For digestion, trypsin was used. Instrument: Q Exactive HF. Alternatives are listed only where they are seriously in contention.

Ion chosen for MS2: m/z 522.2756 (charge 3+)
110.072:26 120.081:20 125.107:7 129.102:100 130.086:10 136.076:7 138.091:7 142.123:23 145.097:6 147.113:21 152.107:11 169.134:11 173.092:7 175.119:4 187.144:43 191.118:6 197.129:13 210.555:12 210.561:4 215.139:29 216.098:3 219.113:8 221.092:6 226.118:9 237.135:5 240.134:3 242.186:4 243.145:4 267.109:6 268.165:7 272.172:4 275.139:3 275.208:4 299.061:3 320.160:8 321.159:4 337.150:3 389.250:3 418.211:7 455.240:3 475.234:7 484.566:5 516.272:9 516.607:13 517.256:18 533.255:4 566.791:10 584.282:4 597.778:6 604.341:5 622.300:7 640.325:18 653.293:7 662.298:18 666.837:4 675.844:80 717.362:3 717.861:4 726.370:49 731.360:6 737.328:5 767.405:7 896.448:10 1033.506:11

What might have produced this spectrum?
LTAFVHEYSQNKK - confident, 99%

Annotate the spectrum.
y1-H2O+ 129.10; y11++ 675.84; y12++ 726.37; a2+ 187.14; b2+ 215.14; Imm-H 110.07; y1+ 147.11; Imm-F 120.08; y8++ 517.26; y10++ 640.33; b2-H2O+ 197.13; precursor-H2O+++ iso1 516.61; y8+ 1033.51; y1-NH3+ 130.09; y9++ 566.79; y7+ 896.45; precursor-H2O+++ 516.27; internal TAF 320.16; internal AF 219.11; b3-H2O+ 268.17; internal TA 173.09; y6+ 767.41; Imm-Y 136.08; internal AF-CO 191.12; internal TA-CO 145.10; internal HE 267.11; y5+ 604.34; internal VH 237.14; y2+ 275.21; internal NK 243.15; y12-NH3++ 717.86; y11-H2O++ 666.84; y12-H2O++ 717.36; internal AFVH 455.24; y3+ 389.25; internal SQ 216.10

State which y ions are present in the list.
y1, y2, y3, y5, y6, y7, y8, y9, y10, y11 and y12.

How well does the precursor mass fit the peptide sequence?
Using the theoretical m/z of 522.2755, one obtains an error of +0.3 ppm.